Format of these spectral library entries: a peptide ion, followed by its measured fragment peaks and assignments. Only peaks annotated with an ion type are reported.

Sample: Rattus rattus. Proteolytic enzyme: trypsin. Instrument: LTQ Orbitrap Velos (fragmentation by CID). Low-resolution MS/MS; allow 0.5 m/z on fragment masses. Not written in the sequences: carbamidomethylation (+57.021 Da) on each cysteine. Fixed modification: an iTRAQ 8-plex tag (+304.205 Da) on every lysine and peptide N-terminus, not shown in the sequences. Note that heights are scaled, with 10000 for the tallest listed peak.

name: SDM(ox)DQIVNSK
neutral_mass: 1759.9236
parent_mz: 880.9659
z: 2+
ions:
  - mz: 392.4
    intensity: 986
    assignment: "b1"
  - mz: 451.6
    intensity: 745
    assignment: "y1"
  - mz: 489.3
    intensity: 789
    assignment: "b2-H2O"
  - mz: 507.3
    intensity: 10000
    assignment: "b2"
  - mz: 508.3
    intensity: 2627
    assignment: "b2 iso1"
  - mz: 652.4
    intensity: 2374
    assignment: "y3"
  - mz: 751.7
    intensity: 4602
    assignment: "y4"
  - mz: 752.7
    intensity: 2930
    assignment: "y4 iso1"
  - mz: 769.5
    intensity: 4702
    assignment: "b4"
  - mz: 992.7
    intensity: 4255
    assignment: "y6"
  - mz: 993.9
    intensity: 1011
    assignment: "y6 iso1"
  - mz: 1010.7
    intensity: 2068
    assignment: "b6"
  - mz: 1011.7
    intensity: 1147
    assignment: "b6 iso1"
  - mz: 1090.6
    intensity: 718
    assignment: "y7-NH3"
  - mz: 1091.7
    intensity: 1191
    assignment: "b7-H2O"
  - mz: 1107.8
    intensity: 4094
    assignment: "y7"
  - mz: 1109.6
    intensity: 5132
    assignment: "b7"
  - mz: 1223.7
    intensity: 2686
    assignment: "b8"
  - mz: 1224.5
    intensity: 1089
    assignment: "b8 iso1"
  - mz: 1254.8
    intensity: 3962
    assignment: "y8"
P(correct): 0.99